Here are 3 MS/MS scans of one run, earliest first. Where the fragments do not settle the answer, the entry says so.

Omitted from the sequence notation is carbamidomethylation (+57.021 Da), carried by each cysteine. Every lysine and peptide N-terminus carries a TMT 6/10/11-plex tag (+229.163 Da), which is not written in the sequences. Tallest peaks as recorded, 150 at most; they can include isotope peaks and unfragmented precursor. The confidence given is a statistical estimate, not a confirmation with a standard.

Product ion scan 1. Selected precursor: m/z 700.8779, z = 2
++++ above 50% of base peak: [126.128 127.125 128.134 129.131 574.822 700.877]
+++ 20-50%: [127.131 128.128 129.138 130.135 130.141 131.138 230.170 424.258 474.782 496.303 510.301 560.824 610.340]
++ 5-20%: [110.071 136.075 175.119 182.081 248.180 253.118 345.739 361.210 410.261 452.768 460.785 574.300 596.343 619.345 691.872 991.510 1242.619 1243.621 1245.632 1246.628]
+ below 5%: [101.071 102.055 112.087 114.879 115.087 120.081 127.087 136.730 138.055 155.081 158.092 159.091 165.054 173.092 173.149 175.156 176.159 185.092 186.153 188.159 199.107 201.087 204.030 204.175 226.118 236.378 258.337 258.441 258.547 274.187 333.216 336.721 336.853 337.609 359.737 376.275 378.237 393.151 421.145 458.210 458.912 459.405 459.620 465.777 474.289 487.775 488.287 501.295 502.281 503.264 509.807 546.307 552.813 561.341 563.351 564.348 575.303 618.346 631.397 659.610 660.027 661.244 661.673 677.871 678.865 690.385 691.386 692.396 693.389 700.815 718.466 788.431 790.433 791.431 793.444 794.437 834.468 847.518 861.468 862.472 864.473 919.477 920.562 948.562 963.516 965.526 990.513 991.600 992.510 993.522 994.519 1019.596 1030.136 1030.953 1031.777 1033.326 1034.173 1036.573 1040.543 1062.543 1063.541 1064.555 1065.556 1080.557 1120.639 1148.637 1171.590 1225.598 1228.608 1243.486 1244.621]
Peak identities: no assignments
Best match: unidentified

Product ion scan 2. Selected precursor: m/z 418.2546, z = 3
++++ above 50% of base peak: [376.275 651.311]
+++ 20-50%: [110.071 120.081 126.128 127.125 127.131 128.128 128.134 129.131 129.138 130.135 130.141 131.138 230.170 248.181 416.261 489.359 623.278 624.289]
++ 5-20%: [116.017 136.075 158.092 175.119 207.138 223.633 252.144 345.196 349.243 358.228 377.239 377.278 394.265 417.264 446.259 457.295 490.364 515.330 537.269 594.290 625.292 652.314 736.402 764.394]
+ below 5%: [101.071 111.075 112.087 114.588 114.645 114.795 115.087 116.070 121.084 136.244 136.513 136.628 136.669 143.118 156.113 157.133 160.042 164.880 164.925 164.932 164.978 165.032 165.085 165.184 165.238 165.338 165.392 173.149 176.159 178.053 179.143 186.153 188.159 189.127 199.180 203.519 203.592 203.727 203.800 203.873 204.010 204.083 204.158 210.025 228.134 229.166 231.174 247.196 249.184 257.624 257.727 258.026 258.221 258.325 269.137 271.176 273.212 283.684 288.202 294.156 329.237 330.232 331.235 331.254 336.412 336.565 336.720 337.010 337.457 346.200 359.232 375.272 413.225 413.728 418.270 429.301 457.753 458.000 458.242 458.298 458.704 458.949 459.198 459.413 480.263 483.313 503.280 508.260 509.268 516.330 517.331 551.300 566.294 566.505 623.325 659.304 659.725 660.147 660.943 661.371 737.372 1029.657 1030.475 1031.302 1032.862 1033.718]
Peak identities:
mz,ion
120.081,imm(F)
121.084,imm(F) 13C
126.128,reporter ion
127.125,reporter ion
127.131,reporter ion
128.128,reporter ion
128.134,reporter ion
129.131,reporter ion
129.138,reporter ion
130.135,reporter ion
130.141,reporter ion
131.138,reporter ion
228.134,int(GGL)
230.170,cleaved tag
231.174,cleaved tag 13C
330.232,y4++
349.243,a1
376.275,y1
377.239,b1
377.278,y1 13C
489.359,y2
490.364,y2 13C
537.269,b2
566.294,a3
594.290,b3
651.311,b4
652.314,b4 13C
736.402,a5
764.394,b5
Best match: FCGGLIK
Match probability: 85%
Calculated mass: 1251.7415 Da
Explained intensity: 55%
Bonds covered: 6 of 6

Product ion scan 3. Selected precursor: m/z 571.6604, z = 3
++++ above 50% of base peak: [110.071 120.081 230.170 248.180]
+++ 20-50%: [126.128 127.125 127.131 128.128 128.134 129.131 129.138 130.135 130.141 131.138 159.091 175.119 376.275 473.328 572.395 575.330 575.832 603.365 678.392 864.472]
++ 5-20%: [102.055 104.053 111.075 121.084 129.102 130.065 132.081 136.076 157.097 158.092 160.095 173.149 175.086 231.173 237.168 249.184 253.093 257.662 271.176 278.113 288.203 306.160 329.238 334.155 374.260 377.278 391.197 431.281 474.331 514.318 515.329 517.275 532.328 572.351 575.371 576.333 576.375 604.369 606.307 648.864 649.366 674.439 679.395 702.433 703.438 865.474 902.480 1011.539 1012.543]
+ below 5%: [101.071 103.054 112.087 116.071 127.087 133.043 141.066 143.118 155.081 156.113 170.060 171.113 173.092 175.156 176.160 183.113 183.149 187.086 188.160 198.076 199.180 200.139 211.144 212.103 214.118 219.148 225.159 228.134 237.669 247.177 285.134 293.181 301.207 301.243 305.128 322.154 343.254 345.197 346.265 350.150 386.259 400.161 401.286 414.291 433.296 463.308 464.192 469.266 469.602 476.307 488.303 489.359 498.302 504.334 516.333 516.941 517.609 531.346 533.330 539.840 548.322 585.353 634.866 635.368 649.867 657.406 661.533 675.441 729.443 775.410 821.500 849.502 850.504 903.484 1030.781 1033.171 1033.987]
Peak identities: no assignments
Best match: unknown

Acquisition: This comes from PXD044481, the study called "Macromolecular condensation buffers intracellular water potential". Taxonomy: Mus musculus. Experimental condition: material: primary lung fibroblasts; tmt channels: control, hypoosmotic, hyperosmotic, low temperature, high temperature (duplicates) mixed in one run. The peptides come from proteins digested with trypsin. Note that the data were acquired on Q Exactive with HCD fragmentation.